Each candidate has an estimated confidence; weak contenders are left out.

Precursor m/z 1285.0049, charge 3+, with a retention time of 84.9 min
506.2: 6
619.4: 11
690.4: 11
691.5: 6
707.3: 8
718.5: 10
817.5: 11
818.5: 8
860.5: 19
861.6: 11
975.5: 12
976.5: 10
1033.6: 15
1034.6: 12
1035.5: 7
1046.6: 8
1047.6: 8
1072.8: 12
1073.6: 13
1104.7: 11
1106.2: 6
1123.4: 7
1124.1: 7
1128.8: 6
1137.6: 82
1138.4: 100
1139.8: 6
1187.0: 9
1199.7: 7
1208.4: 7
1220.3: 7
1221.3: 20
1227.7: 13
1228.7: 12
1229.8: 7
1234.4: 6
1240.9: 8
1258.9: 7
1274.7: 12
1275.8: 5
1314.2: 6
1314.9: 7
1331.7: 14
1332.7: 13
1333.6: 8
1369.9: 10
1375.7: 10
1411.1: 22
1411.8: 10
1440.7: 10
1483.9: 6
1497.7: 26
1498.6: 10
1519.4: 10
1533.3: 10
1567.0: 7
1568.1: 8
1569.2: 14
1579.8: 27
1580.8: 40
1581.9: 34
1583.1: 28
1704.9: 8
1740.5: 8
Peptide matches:
1. (+229.16)-YLIVVTDGHPLEGYK(+229.16)EPC(+45.99)GGLEDAVNEAK(+229.16) with an M+3 precursor (confidence 98%)
Modified residues: a TMT 6/10/11-plex tag on the N-terminus, a TMT 6/10/11-plex tag on K15, methylthio (MMTS) blocking on C18 and a TMT 6/10/11-plex tag on K29; Share of listed intensity explained: 38%; Backbone bonds with an ion: 14 of 28; From protein: Collagen alpha-1(VI) chain (COL6A1, P12109); Location: 152-180; Observed mass: 3851.993 Da (M+3 peak); Order not fixed by the main ion series: Y1-L2, T6-D7, G8-H9, P10-K15, P17-C18, G20-L21, A24-V25, N26-K29
Ions assigned: b2 (506.2) | b3 (619.4) | y4 (690.4) | y4 isotope (691.5) | b4 (718.5) | b5 (817.5) | y6 (860.5) | y6 isotope (861.6) | y7 (975.5) | b7 (1033.6) | b7 isotope (1034.6) | b15^2+ (1072.8) | y8 (1104.7) | b16^2+ (1137.6) | b9 (1227.7) | b9 isotope (1228.7) | y10 (1274.7) | y10 isotope (1275.8) | y11 (1331.7) | y11 isotope (1332.7) | b25^2+ (1580.8)

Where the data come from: The biological source of the sample is Homo sapiens. The peptides come from proteins digested with trypsin. Measured on Orbitrap Fusion Lumos (CID). MS2 resolution: low (0.5 m/z tolerance).